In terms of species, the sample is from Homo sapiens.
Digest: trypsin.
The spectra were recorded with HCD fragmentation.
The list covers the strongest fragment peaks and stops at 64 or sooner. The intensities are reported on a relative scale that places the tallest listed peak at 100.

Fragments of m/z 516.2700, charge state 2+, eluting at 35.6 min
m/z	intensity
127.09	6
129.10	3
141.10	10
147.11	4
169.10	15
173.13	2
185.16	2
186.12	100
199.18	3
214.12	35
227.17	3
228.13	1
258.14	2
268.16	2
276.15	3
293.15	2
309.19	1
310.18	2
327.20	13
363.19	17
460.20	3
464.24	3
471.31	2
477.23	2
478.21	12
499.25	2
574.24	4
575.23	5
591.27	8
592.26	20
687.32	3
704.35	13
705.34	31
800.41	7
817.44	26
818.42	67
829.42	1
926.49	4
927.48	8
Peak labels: 147.11: y1 +K | 276.15: y2 +E | 363.19: y3 +S | 477.23: y4 +N | 592.26: y5 +N(deam) | 705.34: y6 +L | 818.42: y7 +L | 214.12: b2 +NV | 327.20: b3 +L | 129.10: y1-H2O | 258.14: y2-H2O | 460.20: y4-NH3 | 574.24: y5-H2O | 575.23: y5-NH3 | 687.32: y6-H2O | 800.41: y7-H2O | 309.19: b3-H2O | 310.18: b3-NH3 | 186.12: a2 | 199.18: internal-LL-CO | 227.17: internal-LL
Putative peptide: NVLLN(deam)NSEK
Chance of being right: 50%
Also possible: NVLLNN(deam)SEK - 45%
The fragments leave the site open.
Protein match: RNA cytosine C(5)-methyltransferase NSUN2 (NSUN2, Q08J23); Species: Homo sapiens